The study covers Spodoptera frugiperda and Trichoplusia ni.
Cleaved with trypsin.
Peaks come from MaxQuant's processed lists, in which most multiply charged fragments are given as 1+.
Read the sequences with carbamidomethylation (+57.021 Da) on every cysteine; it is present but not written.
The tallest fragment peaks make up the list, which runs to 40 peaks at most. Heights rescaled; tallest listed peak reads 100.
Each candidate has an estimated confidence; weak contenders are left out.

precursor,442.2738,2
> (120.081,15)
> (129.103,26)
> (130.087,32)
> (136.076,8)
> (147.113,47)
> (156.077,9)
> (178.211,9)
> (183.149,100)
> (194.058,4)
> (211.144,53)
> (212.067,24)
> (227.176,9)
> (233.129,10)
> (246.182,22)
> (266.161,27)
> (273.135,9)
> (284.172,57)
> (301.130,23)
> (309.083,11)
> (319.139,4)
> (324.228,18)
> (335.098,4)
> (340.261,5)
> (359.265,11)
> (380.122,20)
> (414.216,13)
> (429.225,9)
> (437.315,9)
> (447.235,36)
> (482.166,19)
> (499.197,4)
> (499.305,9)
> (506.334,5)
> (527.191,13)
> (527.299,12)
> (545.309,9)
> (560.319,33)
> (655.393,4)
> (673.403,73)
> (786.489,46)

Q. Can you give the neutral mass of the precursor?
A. The value is 882.533 Da, the product of (m/z − 1.00728) and 2.

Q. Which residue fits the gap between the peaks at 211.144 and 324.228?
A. The spacing of 113.084 matches leucine or isoleucine (L/I), whose residue mass is 113.084.

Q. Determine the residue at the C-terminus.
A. K, that is, lysine.

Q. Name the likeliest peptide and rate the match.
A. PLIIYHK, high, 99%

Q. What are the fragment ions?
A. {"183.149": "a_2", "673.403": "y_5", "284.172": "y_2", "211.144": "b_2", "147.113": "y_1", "786.489": "y_6", "447.235": "y_3", "560.319": "y_4", "130.087": "y_1-NH3", "266.161": "y_2-H2O", "129.103": "y_1-H2O", "301.130": "internal YH", "324.228": "b_3", "414.216": "internal IYH", "527.299": "internal IIYH", "429.225": "y_3-H2O", "273.135": "internal YH-CO", "227.176": "internal LI", "437.315": "b_4", "136.076": "immonium Y", "340.261": "internal LII"}